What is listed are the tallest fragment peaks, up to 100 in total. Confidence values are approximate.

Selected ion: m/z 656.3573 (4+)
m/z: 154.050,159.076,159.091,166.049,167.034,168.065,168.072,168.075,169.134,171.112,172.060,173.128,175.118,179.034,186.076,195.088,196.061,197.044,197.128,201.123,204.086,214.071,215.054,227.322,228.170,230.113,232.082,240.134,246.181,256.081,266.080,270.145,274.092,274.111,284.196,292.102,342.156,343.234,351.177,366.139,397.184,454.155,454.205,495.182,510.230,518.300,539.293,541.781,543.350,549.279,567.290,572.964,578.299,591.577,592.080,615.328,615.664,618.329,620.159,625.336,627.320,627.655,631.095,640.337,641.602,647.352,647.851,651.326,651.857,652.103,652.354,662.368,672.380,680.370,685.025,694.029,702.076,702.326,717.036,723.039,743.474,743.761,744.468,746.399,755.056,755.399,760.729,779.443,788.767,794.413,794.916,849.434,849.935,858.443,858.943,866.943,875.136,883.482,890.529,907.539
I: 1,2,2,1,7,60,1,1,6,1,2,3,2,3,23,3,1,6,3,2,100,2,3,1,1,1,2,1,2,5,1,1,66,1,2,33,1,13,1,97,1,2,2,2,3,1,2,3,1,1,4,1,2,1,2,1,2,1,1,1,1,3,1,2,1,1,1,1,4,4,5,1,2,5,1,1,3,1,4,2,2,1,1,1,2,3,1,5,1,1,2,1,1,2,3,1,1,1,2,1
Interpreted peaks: y2 +VK at 246.181, y3 +P at 343.234, y5 +SI at 543.350, y7 +SI at 743.474, y8 +F at 890.529, y12++ at 672.380, y14++ +ED at 794.413, y15++ +Q at 858.443, y16+++ +K at 615.328, y21++++ at 591.577, y23++++ +GT at 631.095, b2 +TG at 159.076, b4 +TH at 397.184, b5 +G at 454.205, b6 +L at 567.290, b7 +L at 680.370, b8 +V at 779.443, b9 +K at 907.539, b10++ +Q at 518.300, b12++ +ED at 640.337, b16++ at 866.943, b16+++ at 578.299, b17+++ +F at 627.320, b19+++ +SI at 694.029, b20+++ +S at 723.039, b21+++ +I at 760.729, y2-H2O at 228.170, y15-H2O++ at 849.434, y15-NH3++ at 849.935, b6-H2O at 549.279, b7-H2O at 662.368, a6 at 539.293, p-H2O++++ at 651.857, p-NH3++++ at 652.103, y16+++ 13C at 615.664, b17+++ 13C at 627.655, p-NH3++++ 13C at 652.354, y14++ 13C at 794.916, y15++ 13C at 858.943
Putative peptide: TGTHGLLVKQEDMKGHFSISIPVK (prob. 0.90)
PTMs: none
Chemical formula: C117H192N32O34S
Share of listed intensity explained: 16%

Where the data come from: Recorded for this sample: material: plasma. Digestion was done with trypsin. Dissociation method: HCD.